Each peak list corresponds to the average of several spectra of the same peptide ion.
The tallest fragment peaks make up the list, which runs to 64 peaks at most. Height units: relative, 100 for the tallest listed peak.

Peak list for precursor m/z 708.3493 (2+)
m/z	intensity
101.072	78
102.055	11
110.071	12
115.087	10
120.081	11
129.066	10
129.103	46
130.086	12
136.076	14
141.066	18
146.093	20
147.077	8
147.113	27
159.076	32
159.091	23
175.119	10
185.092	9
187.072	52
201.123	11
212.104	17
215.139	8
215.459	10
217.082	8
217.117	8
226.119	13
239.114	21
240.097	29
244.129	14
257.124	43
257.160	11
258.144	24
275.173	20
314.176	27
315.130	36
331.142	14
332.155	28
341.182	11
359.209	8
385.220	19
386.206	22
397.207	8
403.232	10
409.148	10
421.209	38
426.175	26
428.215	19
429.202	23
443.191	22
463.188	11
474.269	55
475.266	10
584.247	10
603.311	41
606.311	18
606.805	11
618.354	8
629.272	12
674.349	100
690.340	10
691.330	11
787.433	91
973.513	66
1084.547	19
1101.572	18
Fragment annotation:
- y1, 147.113
- y2, 275.173
- y3, 403.232
- y4, 474.269
- y5, 603.311
- y6, 674.349
- y7, 787.433
- y8, 973.513
- y9, 1101.572
- b2, 187.072
- b3, 315.130
- b4, 443.191
- b5, 629.272
- y1-H2O, 129.103
- y1-NH3, 130.086
- y2-H2O, 257.160
- y2-NH3, 258.144
- y3-H2O, 385.220
- y3-NH3, 386.206
- y9-NH3, 1084.547
- y10-H2O++, 606.311
- y10-NH3++, 606.805
- a2, 159.076
- int(QQ), 257.124
- int(LAE), 314.176
- immonium Q, 101.072
- immonium E, 102.055
- immonium W, 159.091
- y4 13C, 475.266
Putative IDs:
- GEQQWLAEAQQK [99%]
Monoisotopic mass: 1414.6841 Da
Stretches of unproven order: G1-E2

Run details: The sample was obtained from Escherichia coli. The technique used to fragment the peptides was HCD.